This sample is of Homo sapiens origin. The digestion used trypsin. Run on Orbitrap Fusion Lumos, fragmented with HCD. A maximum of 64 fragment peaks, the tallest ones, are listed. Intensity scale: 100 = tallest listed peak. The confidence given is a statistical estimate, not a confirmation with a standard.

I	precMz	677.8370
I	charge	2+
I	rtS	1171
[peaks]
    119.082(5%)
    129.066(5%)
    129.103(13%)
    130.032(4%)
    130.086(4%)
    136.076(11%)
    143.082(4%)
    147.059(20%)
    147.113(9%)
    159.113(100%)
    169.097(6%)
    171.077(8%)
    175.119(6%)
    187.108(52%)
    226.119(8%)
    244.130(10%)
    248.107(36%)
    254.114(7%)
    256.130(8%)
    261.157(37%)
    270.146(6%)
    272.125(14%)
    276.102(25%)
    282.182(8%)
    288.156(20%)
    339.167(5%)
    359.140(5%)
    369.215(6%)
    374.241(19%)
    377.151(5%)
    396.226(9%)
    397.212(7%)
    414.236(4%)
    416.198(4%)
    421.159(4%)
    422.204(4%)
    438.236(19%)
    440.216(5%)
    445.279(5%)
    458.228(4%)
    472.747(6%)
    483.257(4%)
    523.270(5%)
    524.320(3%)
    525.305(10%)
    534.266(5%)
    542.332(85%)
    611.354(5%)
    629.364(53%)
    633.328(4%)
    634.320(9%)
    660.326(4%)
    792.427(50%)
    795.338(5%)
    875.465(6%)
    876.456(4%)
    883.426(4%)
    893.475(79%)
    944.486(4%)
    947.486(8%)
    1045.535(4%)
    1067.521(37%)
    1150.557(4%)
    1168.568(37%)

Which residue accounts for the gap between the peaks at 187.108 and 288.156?
Delta = 101.048; match: threonine (T) (residue mass 101.048).

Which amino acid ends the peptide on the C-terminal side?
That is lysine (K).

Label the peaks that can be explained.
147.113 y1, 261.157 y2, 374.241 y3, 445.279 y4, 542.332 y5, 629.364 y6, 792.427 y7, 893.475 y8, 1067.521 y9, 534.266 y9++, 1168.568 y10, 634.320 y11++, 187.108 b2, 288.156 b3, 129.103 y1-H2O, 130.086 y1-NH3, 244.130 y2-NH3, 525.305 y5-NH3, 611.354 y6-H2O, 875.465 y8-H2O, 876.456 y8-NH3, 438.236 y8-H2O++, 1150.557 y10-H2O, 169.097 b2-H2O, 270.146 b3-H2O, 795.338 b7-H2O, 159.113 a2, 248.107 internal TC(+71.04)-CO, 256.130 internal SPA, 276.102 internal TC(+71.04), 282.182 internal PAL, 359.140 internal TC(+71.04)T-H2O, 369.215 internal SPAL, 377.151 internal TC(+71.04)T, 396.226 internal PALN, 136.076 Y immonium

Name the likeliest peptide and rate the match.
SVTC(+71.04)TYSPALNK [highly likely, 90%]

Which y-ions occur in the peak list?
y1, y2, y3, y4, y5, y6, y7, y8, y9, y10 and y11.